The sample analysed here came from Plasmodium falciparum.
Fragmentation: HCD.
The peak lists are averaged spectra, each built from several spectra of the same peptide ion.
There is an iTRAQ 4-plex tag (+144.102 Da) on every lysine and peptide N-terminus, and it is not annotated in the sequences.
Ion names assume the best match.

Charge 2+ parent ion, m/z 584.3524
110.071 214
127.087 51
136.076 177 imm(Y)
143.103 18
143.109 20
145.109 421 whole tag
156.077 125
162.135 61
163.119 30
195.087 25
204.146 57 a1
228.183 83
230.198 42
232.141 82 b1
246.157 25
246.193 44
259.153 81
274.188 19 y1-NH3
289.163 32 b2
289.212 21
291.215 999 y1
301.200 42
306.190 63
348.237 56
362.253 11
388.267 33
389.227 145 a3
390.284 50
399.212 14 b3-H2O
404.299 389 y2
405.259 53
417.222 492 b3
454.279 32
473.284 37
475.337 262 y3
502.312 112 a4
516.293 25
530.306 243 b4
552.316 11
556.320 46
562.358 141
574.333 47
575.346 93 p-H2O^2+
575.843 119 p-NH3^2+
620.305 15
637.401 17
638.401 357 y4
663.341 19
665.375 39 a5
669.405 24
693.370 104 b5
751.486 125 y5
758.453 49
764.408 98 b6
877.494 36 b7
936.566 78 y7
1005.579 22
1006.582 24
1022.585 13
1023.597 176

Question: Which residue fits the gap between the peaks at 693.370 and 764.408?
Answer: Gap of 71.038 observed, consistent with residue mass 71.037 for alanine (A).

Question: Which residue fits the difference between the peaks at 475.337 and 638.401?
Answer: Spacing 163.064 -> tyrosine (Y), residue mass 163.063.

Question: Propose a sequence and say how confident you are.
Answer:
1) SGQIYALK - confident, 99%

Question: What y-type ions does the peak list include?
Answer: y1, y2, y3, y4, y5 and y7.

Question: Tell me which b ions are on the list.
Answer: b1, b2, b3, b4, b5, b6 and b7.

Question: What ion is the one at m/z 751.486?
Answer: m/z 751.486 represents y5, namely the last 5 residues (IYALK), charge 1+.